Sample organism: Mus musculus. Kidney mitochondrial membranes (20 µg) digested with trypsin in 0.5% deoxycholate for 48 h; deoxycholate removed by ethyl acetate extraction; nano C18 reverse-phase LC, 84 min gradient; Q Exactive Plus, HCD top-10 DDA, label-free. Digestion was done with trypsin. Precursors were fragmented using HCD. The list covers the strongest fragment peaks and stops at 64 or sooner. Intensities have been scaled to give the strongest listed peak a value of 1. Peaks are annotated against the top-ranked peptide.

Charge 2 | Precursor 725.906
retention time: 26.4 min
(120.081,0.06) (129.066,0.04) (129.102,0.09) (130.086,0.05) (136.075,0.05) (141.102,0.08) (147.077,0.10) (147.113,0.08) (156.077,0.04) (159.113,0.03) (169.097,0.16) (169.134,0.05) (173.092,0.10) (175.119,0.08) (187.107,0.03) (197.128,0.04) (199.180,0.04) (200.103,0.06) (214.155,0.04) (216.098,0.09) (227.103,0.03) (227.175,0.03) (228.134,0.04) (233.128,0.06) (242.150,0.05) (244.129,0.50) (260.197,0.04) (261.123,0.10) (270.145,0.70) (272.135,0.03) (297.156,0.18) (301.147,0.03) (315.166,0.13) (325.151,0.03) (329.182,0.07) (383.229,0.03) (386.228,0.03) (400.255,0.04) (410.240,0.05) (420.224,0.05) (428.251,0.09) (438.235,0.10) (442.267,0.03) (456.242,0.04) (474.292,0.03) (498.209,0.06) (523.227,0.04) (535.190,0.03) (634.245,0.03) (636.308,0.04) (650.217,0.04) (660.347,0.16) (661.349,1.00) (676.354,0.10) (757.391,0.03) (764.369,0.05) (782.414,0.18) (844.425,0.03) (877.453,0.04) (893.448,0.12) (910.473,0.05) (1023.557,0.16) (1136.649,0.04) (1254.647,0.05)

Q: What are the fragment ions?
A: y1 +K (147.113); y2 +I (260.197); y4 +DV (474.292); y8 (782.414); y9 +Q (910.473); y10 +L (1023.557); y11 +I (1136.649); b2 +VS (187.107); b3 +Q (315.166); b4 +I (428.251); y1-H2O (129.102); y1-NH3 (130.086); y9-NH3 (893.448); b2-H2O (169.097); b3-H2O (297.156); b4-H2O (410.240); a2 (159.113); a4 (400.255); internal SQI (329.182); internal SQIL (442.267)

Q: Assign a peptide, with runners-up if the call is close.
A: {"VSQILQGGGHDVIK": "99%"}

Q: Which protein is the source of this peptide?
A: UDP-glucuronosyltransferase 3A1 (Ugt3a1, Q3UP75), residues 42 to 55.